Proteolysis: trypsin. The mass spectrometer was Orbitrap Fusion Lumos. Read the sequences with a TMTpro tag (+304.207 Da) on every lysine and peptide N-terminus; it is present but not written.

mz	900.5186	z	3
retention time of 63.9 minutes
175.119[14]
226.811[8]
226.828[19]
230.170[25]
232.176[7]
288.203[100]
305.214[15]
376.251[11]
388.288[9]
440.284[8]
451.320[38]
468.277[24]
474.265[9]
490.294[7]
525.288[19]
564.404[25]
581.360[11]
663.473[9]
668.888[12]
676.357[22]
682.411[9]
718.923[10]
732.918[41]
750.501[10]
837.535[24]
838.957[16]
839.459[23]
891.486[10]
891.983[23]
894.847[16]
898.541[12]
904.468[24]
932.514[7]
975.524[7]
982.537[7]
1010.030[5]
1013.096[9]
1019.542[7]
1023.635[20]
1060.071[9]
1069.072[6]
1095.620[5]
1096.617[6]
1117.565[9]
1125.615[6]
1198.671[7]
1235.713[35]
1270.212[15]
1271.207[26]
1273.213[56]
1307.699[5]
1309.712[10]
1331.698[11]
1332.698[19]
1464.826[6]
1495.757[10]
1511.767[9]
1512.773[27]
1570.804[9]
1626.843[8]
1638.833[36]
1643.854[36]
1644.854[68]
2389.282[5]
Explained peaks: 451.320 (y1), 564.404 (y2), 663.473 (y3), 750.501 (y4), 837.535 (y5), 1023.635 (y7), 1235.713 (y9), 898.541 (y11++), 376.251 (b1), 490.294 (b2), 676.357 (b4), 904.468 (b6), 668.888 (b7++), 1464.826 (b8), 732.918 (b8++), 838.957 (b10++), 975.524 (b13++), 1096.617 (y15-H2O++), 1010.030 (b14-H2O++), 894.847 (prec-NH3+++), 305.214 (cleaved tag), 839.459 (b10++ isotope)
Top candidate: ANADLDKQPDSVSSVLK
Posterior probability: 99%
Modified residues: only the fixed ones
Formula: C99[13C]21H202N24[15N]6O38
Calculated monoisotopic mass: 2698.5323 Da
Explained intensity: 35%
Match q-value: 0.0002
Residues whose order the peaks leave open: A3-D4, L5-D6, P9-D10, S11-V12